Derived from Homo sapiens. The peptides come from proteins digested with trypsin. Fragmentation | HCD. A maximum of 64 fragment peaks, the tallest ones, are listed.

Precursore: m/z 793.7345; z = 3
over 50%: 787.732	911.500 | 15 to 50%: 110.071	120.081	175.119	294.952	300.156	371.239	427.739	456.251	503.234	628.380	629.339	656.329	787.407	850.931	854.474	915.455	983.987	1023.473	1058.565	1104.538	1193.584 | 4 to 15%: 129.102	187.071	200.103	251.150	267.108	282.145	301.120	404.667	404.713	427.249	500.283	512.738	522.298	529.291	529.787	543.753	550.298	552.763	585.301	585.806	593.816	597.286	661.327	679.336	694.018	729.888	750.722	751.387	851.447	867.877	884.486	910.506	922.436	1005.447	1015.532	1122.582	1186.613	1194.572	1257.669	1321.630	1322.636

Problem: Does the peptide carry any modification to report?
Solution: Yes, this peptide carries deamidation on Q16.

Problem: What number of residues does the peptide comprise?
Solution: The peptide is 21 residues long.

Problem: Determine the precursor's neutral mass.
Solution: In daltons, 2378.182, from (m/z − 1.00728) × 3.

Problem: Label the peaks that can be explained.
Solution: y1 +R at 175.119, y3 +PV at 371.239, y4 +E at 500.283, y5 +K at 628.380, y7 +PQ(deam) at 854.474, y7 2+ at 427.739, y8 +G at 911.500, y8 2+ at 456.251, y9 +F at 1058.565, y9 2+ at 529.787, y10 +Q at 1186.613, y10 2+ at 593.816, y11 +A at 1257.669, y11 2+ at 629.339, y15 2+ at 850.931, y16 2+ +E at 915.455, y17 2+ +H at 983.987, y18 3+ +I at 694.018, y20 3+ +GL at 750.722, b2 +EG at 187.071, b3 +L at 300.156, b5 +IH at 550.298, b6 +E at 679.336, b8 +QD at 922.436, b9 +T at 1023.473, b11 +VA at 1193.584, b11 2+ at 597.286, b12 +Q at 1321.630, b12 2+ at 661.327, y10-NH3 2+ at 585.301, b3-H2O at 282.145, b9-H2O at 1005.447, b9-H2O 2+ at 503.234, b10-H2O at 1104.538, b10-H2O 2+ at 552.763, parent-H2O 3+ at 787.732, internal AQ at 200.103, internal IH at 251.150, internal HE at 267.108, imm. H at 110.071, imm. F at 120.081, y10-NH3 2+ 13C at 585.806, b12 13C at 1322.636

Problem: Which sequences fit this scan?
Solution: EGLIHEQDTVAQFGPQ(deam)KEPVR (prob. 0.99)